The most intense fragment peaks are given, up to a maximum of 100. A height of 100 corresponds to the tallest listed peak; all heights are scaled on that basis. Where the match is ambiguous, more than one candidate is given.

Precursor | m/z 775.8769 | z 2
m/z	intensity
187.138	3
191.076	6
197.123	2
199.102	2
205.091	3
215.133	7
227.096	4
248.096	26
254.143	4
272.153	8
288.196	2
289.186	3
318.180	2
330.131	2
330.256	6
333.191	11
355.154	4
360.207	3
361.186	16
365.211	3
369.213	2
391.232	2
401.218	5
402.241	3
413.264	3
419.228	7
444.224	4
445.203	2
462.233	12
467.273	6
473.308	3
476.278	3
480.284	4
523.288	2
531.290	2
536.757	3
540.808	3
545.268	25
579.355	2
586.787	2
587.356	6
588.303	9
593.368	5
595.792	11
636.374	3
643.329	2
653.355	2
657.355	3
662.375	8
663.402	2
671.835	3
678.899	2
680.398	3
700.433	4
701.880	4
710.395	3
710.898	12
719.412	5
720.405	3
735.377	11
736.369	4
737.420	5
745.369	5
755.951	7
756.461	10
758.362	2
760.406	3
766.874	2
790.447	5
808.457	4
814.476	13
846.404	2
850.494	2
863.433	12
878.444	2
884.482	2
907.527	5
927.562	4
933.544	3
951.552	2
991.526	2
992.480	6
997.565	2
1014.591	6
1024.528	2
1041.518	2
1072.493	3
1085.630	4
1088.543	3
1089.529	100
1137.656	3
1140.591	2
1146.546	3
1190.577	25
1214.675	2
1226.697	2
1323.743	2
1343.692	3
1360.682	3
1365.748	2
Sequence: [Carbamyl]-FGLTPEQFGENLR
Probability correct: 90%
Mods: carbamylation on the N-terminus | Formula: C69H103N19O22 | Theoretical neutral mass: 1549.7525 Da | Precursor mass error: -8.5 ppm | Bonds covered: 9 of 12 | Observed mass: 1549.739 Da | Stretches of unproven order: G2-L3, N11-R13
Marked peaks: 333.191 -> a3; 361.186 -> b3; 369.213 -> internal GLTP; 402.241 -> y3; 444.224 -> b4-H2O; 462.233 -> b4; 531.290 -> y4; 536.757 -> y9-NH3++; 545.268 -> y9++; 586.787 -> y10-H2O++; 588.303 -> y5; 595.792 -> y10++; 643.329 -> y11-H2O++; 671.835 -> y12-H2O++; 735.377 -> y6; 766.874 -> prec-H2O++; 846.404 -> y7-NH3; 863.433 -> y7; 992.480 -> y8; 1072.493 -> y9-NH3; 1089.529 -> y9; 1190.577 -> y10; 1360.682 -> y12

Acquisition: Sample origin: Homo sapiens. Conditions of this sample: strain: BT-474; material: cultured breast cancer cells; extract: full proteome, hydrophilic strong anion exchange fractionation; fraction: 11. Peptides were generated by digestion with trypsin. For these spectra the fragmentation method was HCD.